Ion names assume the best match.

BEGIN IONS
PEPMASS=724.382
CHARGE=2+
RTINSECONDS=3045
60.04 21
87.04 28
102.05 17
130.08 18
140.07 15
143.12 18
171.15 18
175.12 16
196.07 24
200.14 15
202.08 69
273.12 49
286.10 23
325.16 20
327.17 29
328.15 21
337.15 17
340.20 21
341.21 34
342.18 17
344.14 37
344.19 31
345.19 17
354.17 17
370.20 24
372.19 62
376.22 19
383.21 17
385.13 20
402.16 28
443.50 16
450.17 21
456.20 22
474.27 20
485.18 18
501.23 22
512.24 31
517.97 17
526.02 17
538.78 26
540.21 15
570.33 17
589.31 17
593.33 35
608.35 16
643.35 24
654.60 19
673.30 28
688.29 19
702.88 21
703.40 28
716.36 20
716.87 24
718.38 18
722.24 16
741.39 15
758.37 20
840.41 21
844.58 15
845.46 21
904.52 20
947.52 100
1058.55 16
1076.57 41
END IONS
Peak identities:
a1	60.04
imm E	102.05
y2-H2O	200.14
b2	202.08
b3	273.12
internal PAK[Carbamyl]	340.20
a4	344.19
b4-H2O	354.17
b4	372.19
y9²⁺	474.27
b5	501.23
y10²⁺	538.78
y6	608.35
b8	840.41
y9	947.52
y10-H2O	1058.55
y10	1076.57
Leading candidate: SNAVEPAK[Carbamyl]SVFGAK
How sure: less likely

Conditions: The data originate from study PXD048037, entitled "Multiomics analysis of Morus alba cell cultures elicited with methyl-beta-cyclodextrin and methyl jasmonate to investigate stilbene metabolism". Sample: Morus alba. The sample: material: suspension culture cells; extract: total protein, phenol extraction, tryptic digest. Protein digestion was performed with trypsin. Instrument = 6550 iFunnel Q-TOF LC/MS; fragmentation = CID.